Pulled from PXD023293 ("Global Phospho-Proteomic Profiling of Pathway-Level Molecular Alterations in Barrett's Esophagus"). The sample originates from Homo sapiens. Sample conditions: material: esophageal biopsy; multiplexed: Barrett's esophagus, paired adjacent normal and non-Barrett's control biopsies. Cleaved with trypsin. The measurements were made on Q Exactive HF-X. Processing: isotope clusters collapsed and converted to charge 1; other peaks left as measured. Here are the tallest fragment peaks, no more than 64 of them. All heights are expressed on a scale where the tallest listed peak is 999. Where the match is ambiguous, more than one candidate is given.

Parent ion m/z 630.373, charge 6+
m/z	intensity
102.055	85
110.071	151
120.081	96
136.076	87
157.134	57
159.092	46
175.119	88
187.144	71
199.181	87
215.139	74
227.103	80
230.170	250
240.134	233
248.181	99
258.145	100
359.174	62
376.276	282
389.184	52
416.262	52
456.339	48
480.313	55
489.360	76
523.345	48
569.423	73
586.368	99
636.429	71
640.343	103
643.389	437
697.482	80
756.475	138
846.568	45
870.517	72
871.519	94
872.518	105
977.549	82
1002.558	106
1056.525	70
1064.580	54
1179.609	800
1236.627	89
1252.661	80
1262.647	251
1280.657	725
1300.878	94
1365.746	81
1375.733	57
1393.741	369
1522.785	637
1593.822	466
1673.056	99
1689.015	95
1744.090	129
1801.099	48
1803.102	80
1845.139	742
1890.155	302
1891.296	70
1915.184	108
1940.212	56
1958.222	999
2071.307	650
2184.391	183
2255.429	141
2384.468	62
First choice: [+229.1629]-K[+229.1629]TC[+57.0215]ESDTLEALLLTASERPK[+229.1629]PLLFK[+229.1629] [0.99]
Formula: C159[13C]16H294N36[15N]4O48S; Theoretical neutral mass: 3776.1933 Da; Intensity explained: 69%; Bond coverage: 17 of 24; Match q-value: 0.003; Protein match: UDP-glucose:glycoprotein glucosyltransferase 1 (UGGT1, Q9NYU2); Residues: 157-181; Protein's organism: Homo sapiens; Neutral mass: 3776.194 Da; Stretches of unproven order: K1-E4, S16-R18, P19-K20, P21-L22
Fragment ions: [(102.055, "imm(E)"), (120.081, "imm(F)"), (187.144, "TL-CO internal"), (215.139, "TL internal"), (230.170, "tag ion"), (376.276, "y1"), (523.345, "y2"), (636.429, "y3"), (846.568, "y5"), (977.549, "b4"), (1064.580, "b5"), (1179.609, "b6"), (1252.661, "a7"), (1262.647, "b7-H2O"), (1280.657, "b7"), (1300.878, "y7"), (1365.746, "a8"), (1375.733, "b8-H2O"), (1393.741, "b8"), (1522.785, "b9"), (1593.822, "b10"), (1673.056, "y10"), (1744.090, "y11"), (1845.139, "y12"), (1940.212, "y13-H2O"), (1958.222, "y13"), (2071.307, "y14"), (2184.391, "y15"), (2255.429, "y16"), (2384.468, "y17")]